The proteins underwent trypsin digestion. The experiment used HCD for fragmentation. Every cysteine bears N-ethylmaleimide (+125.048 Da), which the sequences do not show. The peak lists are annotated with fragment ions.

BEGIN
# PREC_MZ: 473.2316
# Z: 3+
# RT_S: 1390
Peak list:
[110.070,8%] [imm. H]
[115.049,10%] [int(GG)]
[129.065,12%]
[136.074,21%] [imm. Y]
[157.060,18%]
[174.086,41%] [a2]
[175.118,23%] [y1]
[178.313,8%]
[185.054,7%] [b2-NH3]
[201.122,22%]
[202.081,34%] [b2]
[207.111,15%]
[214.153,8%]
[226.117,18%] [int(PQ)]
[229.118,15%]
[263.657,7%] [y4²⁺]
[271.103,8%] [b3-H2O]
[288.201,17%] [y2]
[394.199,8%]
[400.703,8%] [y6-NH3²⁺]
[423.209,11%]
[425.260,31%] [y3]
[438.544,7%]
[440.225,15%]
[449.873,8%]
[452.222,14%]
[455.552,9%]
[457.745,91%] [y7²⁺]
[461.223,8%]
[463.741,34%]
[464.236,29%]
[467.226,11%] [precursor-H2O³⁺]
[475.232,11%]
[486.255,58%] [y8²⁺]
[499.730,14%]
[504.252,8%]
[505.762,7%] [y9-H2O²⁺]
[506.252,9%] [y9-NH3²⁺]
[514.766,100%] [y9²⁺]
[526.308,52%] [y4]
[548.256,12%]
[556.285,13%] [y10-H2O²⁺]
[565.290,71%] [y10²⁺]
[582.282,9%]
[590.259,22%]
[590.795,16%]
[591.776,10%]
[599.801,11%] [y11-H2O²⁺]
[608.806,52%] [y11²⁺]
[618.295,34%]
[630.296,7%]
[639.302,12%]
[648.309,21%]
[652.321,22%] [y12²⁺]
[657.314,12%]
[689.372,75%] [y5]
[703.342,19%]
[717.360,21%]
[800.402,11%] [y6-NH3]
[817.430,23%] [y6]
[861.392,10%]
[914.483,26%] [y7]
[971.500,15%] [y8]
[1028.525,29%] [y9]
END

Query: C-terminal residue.
R, that is, arginine.

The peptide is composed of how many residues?
13 residues long.

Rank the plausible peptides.
NSSTGGPQYTHLR
Est. probability: 99%

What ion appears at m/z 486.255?
At m/z 486.255: y8²⁺, corresponding to the last 8 residues (GPQYTHLR), charge 2+.